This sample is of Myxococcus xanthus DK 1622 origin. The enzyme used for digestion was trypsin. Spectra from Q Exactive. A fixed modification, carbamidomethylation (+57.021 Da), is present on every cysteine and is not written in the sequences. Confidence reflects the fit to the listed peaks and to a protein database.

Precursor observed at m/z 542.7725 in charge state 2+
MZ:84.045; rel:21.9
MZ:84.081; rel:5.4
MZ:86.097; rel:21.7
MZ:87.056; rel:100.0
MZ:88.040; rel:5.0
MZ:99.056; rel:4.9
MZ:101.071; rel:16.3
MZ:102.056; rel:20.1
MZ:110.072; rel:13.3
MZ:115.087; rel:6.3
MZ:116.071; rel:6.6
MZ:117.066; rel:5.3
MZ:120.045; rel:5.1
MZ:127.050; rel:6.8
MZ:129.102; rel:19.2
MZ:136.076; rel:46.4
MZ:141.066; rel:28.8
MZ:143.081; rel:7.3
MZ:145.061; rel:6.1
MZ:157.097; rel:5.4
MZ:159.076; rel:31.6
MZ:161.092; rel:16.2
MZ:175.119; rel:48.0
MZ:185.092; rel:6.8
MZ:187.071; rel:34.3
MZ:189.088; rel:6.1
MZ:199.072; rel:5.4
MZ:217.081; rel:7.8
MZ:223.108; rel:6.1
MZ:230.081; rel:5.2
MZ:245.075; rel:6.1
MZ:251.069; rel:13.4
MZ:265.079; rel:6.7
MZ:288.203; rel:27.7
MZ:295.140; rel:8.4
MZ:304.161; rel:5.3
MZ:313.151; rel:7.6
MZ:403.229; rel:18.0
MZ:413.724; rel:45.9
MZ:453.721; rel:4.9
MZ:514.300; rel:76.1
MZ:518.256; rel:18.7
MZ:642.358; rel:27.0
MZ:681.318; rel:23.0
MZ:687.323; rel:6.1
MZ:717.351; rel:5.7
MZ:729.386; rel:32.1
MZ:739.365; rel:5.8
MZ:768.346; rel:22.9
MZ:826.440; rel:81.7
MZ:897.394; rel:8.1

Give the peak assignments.
84.045 → immonium E-H2O
86.097 → immonium L/I
87.056 → immonium N
101.071 → immonium Q
102.056 → immonium E
117.066 → a2
127.050 → b2-H2O
145.061 → b2
175.119 → y1
288.203 → y2
295.140 → internal PSQ-H2O
313.151 → internal PSQ
413.724 → y7++
514.300 → y4
642.358 → y5
729.386 → y6
826.440 → y7

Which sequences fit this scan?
{"GSNPSQPELR": "very strong"}

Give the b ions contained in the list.
b2.

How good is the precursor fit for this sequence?
The error is -0.4 ppm relative to the theoretical m/z of 542.7727.